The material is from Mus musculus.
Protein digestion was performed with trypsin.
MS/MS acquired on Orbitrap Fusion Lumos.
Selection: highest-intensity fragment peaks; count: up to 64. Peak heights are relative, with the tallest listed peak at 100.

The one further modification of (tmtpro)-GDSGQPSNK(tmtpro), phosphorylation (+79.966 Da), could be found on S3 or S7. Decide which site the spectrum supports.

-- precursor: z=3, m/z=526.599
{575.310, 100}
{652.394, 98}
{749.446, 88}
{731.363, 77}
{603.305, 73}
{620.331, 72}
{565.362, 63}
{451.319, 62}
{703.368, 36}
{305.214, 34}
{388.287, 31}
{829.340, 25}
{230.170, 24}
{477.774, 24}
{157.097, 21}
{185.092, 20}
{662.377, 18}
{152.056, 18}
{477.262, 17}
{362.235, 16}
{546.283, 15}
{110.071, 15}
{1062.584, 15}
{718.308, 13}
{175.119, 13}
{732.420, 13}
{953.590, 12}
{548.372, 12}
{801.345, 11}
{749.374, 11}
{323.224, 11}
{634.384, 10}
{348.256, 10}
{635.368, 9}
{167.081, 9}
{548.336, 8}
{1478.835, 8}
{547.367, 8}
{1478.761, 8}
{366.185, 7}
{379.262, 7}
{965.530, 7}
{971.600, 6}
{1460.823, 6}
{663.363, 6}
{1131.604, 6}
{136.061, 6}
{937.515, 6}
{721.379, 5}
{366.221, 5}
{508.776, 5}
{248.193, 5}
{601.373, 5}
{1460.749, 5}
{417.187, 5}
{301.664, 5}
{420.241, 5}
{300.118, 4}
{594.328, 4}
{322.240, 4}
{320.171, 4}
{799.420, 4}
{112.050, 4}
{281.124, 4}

Modification at S3 explains y3 at 652.394, y4 at 749.446 and b5 at 829.340; modification at S7 does not. The modification is located at S3, i.e. (tmtpro)-GDS(ph)GQPSNK(tmtpro).

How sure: almost certain
What each peak is: 652.39 [y3], 749.45 [y4], 731.36 [b5-H3PO4], 603.31 [b4-H3PO4], 565.36 [y2], 451.32 [y1], 305.21 [whole tag], 829.34 [b5], 157.10 [internal PS-CO], 185.09 [internal PS], 477.26 [b2], 362.24 [b1], 546.28 [b3-H3PO4], 732.42 [y4-NH3], 801.35 [a5], 634.38 [y3-H2O], 635.37 [y3-NH3], 167.08 [internal PS-H2O], 548.34 [y2-NH3], 366.22 [y4-H2O(2+)]